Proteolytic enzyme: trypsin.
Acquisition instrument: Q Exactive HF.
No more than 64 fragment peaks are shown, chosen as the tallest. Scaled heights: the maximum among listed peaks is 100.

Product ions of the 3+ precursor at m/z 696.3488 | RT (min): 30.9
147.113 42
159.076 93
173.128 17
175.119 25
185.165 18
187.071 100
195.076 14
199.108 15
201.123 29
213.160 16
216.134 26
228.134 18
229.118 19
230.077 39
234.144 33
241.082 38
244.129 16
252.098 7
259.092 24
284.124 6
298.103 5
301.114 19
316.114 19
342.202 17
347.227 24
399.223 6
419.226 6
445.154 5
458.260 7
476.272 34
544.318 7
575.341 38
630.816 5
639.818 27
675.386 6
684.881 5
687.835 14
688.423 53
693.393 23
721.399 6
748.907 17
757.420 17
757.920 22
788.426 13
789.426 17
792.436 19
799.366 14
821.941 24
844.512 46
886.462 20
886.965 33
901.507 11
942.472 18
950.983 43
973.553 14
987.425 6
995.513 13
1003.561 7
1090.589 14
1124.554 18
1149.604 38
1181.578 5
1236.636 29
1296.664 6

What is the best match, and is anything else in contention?
  GEEEEQRQQEGVIVELSK - very strong

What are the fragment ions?
y1 (147.113), y2 (234.144), y3 (347.227), y4 (476.272), y5 (575.341), y6 (688.423), y8 (844.512), y9 (973.553), y12^2 (693.393), y13^2 (757.420), y14^2 (821.941), y15^2 (886.462), y16^2 (950.983), b2 (187.071), b3 (316.114), b4 (445.154), y2-18 (216.134), y4-18 (458.260), y12-17^2 (684.881), y13-17^2 (748.907), y16-17^2 (942.472), b3-18 (298.103), a2 (159.076), int LS-28 (173.128), int VI-28 (185.165), int LS (201.123), int VI (213.160), int VE (229.118), int EE-18 (241.082), int EE (259.092), int IVE (342.202), int EGVI (399.223), y13^2 M+1 (757.920), y15^2 M+1 (886.965)

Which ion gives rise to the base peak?
The signal at m/z 187.071 corresponds to b2, namely the first 2 residues (GE), charge 1+.

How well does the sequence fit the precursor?
Computed m/z 696.3466, giving +3.2 ppm error.